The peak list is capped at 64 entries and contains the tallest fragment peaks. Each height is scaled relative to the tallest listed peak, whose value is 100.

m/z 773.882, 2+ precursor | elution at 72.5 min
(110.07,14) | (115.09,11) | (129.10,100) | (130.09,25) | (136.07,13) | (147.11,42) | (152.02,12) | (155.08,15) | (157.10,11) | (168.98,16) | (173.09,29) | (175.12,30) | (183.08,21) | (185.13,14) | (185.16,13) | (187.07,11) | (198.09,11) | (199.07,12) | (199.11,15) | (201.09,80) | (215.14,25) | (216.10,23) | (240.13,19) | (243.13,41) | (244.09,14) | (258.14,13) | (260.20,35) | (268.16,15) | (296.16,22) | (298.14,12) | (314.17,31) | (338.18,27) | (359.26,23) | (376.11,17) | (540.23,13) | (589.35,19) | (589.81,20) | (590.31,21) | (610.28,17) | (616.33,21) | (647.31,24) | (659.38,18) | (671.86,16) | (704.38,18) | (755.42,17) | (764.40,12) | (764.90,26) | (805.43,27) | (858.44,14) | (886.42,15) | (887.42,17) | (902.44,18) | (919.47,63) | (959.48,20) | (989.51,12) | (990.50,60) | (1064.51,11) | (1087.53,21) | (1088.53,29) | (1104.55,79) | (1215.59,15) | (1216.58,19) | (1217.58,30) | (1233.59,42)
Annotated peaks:
  129.10 y1-H2O
  130.09 y1-NH3
  147.11 y1
  173.09 a2
  183.08 b2-H2O
  185.13 internal AL
  198.09 internal NT-H2O
  201.09 b2
  215.14 internal LE-CO
  216.10 internal NT
  243.13 internal LE
  244.09 internal EN
  260.20 y2
  296.16 b3-H2O
  314.17 b3
  359.26 y3
  540.23 b5-NH3
  589.35 y5
  610.28 b6-H2O
  704.38 y6
  805.43 y7
  902.44 y8-NH3
  919.47 y8
  990.50 y9
  1087.53 y10-NH3
  1104.55 y10
  1215.59 y11-H2O
  1216.58 y11-NH3
  1233.59 y11
Candidates:
1. EALENANTN[Deamidated]TEVLK	very strong, 99%
Modified residues: deamidation on N9; Calculated monoisotopic mass: 1545.7522 Da; Intensity explained: 61%; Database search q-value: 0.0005; Observed mass: 1545.749 Da; Order taken from the database: E1-A2, T10-E11

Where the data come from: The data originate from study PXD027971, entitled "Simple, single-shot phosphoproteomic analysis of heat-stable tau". Organisms in this study: Macaca mulatta and Rattus norvegicus. Recorded for this sample: material: dorsolateral prefrontal cortex; time: 25.3 years of age; age group: aged; extract: heat-stable fraction, total lysate (unenriched). The protease here was trypsin. The spectra were recorded on Q Exactive.